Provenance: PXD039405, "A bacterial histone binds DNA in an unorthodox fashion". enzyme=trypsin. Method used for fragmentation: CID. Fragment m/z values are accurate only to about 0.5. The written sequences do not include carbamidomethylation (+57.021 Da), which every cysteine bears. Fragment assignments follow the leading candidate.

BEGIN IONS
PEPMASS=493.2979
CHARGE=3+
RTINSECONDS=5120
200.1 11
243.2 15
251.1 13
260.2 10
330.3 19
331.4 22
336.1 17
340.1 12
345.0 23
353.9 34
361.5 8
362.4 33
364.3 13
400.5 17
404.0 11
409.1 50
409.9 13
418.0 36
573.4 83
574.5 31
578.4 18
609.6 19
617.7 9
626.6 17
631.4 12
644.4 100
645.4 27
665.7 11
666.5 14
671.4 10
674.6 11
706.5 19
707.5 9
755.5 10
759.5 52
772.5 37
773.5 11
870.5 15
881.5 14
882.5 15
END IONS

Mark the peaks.
260.2  y2
331.4  y3
573.4  y5
644.4  y6
772.5  y7
626.6  y11^2
364.3  b3
578.4  b5
706.5  b6
353.9  b6^2
418.0  b7^2
666.5  b12^2
243.2  y2-NH3
409.1  b7-H2O^2
645.4  y6 13C
707.5  b6 13C
773.5  y7 13C

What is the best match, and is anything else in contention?
  IIHLTQQAEIAIK: 0.99

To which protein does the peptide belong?
LysR family transcriptional regulator (B9G79_13235, A0A1Z3NAF6, Bdellovibrio bacteriovorus), residues 72 to 84.

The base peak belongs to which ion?
The signal at m/z 644.4 is annotated y6: the last 6 residues (AEIAIK), charge 1+.

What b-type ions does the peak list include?
b3, b5, b6, b7 and b12.

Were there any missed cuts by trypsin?
No missed cleavages.